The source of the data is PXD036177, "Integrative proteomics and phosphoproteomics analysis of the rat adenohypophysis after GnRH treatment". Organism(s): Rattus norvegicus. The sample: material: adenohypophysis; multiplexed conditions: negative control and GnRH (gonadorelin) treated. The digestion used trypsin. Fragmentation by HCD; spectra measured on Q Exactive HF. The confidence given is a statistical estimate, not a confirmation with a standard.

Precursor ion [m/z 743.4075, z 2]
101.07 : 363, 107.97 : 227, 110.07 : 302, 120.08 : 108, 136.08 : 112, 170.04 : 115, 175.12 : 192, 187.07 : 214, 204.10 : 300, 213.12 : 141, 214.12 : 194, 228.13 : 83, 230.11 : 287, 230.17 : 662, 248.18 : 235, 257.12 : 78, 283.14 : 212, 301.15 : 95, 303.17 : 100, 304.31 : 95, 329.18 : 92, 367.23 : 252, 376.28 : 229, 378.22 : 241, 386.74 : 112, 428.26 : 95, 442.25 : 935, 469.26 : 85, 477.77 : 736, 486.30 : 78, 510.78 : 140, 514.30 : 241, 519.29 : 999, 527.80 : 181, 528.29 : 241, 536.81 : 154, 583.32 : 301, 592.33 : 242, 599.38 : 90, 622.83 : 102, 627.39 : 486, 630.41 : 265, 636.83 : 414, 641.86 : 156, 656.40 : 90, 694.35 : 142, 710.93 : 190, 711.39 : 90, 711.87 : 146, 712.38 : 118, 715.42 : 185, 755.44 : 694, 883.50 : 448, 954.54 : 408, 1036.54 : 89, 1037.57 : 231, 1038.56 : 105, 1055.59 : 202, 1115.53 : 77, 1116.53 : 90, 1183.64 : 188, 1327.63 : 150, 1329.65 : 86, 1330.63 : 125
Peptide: (+229.16)-HFLQQATQVNA
Match confidence: confident
Chemical formula: C63[13C]4H105N18[15N]O19; Monoisotopic mass: 1484.7939 Da; Cleavages seen: 9 of 10; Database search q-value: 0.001; From protein: Nuclear pore glycoprotein p62 (Nup62, P17955); Organism: Rattus norvegicus; Observed mass: 1484.800 Da; Stretches of unproven order: N10-A11
Fragment ions: 101.07 imm. Q; 110.07 imm. H; 120.08 imm. F; 187.07 y2-NH3; 204.10 y2; 214.12 int(VN); 228.13 int(QV); 230.11 int(TQ); 230.17 whole tag; 257.12 int(QQ); 283.14 int(QAT-H2O); 301.15 int(QAT); 303.17 y3; 329.18 int(TQV); 367.23 b1; 442.25 b5^2; 469.26 b6-NH3^2; 477.77 b6^2; 486.30 a2; 514.30 b2; 519.29 b7-H2O^2; 528.29 b7^2; 583.32 b8-H2O^2; 592.33 b8^2; 599.38 a3; 627.39 b3; 641.86 b9^2; 755.44 b4; 883.50 b5; 954.54 b6; 1037.57 b7-H2O; 1038.56 b7-NH3; 1055.59 b7; 1183.64 b8